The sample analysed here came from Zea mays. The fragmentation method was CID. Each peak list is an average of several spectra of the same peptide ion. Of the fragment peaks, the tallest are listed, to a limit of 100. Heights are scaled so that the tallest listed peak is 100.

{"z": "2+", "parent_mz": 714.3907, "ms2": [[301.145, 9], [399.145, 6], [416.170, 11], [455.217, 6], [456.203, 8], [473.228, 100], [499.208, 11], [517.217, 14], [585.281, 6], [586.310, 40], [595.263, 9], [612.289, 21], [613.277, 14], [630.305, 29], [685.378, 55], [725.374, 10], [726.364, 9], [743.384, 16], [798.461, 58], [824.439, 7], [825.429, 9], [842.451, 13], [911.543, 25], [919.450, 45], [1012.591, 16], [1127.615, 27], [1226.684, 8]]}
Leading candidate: NSVDTLIVIPNDK 0.99
Share of listed intensity explained: 90%
Order not shown by the fragments: N1-S2, P10-K13
Peak assignments: b3 = 301.15 | b4-NH3 = 399.15 | b4 = 416.17 | y4-H2O = 455.22 | y4-NH3 = 456.20 | y4 = 473.23 | b5-H2O = 499.21 | b5 = 517.22 | y5 = 586.31 | b6-H2O = 612.29 | b6-NH3 = 613.28 | b6 = 630.31 | y6 = 685.38 | b7-H2O = 725.37 | b7-NH3 = 726.36 | b7 = 743.38 | y7 = 798.46 | b8-H2O = 824.44 | b8-NH3 = 825.43 | b8 = 842.45 | y8 = 911.54 | y9 = 1012.59 | y10 = 1127.62 | y11 = 1226.68